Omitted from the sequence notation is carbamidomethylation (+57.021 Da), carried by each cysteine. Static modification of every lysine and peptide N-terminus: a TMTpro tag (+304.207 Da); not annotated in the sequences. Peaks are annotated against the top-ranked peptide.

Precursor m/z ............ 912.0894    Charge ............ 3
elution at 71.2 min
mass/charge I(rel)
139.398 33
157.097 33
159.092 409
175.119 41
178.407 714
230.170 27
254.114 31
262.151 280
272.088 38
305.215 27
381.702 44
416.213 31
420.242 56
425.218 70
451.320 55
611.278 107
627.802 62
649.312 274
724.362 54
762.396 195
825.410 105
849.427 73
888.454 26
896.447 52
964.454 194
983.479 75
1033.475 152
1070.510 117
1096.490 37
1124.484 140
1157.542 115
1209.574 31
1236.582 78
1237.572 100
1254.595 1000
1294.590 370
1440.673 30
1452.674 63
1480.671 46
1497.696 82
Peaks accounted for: 175.119 = y1; 262.151 = y2; 611.278 = y5; 724.362 = y6; 825.410 = y7; 896.447 = y8; 983.479 = y9; 1070.510 = y10; 1157.542 = y11; 1254.595 = y12; 627.802 = y12++; 1440.673 = y13; 1497.696 = y14; 420.242 = b1; 649.312 = b4; 762.396 = b5; 849.427 = b6; 964.454 = b7; 1124.484 = b8; 1237.572 = b9; 1294.590 = b10; 1480.671 = b11; 254.114 = y4-NH3++; 1236.582 = y12-H2O; 1096.490 = a8; 1209.574 = a9; 1452.674 = a11; 159.092 = immonium W; 305.215 = tag ion
Candidate: DGGDLSDCLGWPSSSATLSFDSR
Conf.: 99%
Also possible: none
Monoisotopic mass: 2733.2513 Da | Mass error: -1.8 ppm | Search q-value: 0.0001 | From protein: Centrosomal protein of 152 kDa (CEP152, O94986) | Species: Homo sapiens

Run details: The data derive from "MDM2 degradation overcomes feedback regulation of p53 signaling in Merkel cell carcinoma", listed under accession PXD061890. This sample is of Homo sapiens origin. The digest was prepared with trypsin. Data were collected with HCD fragmentation on Orbitrap Fusion Lumos.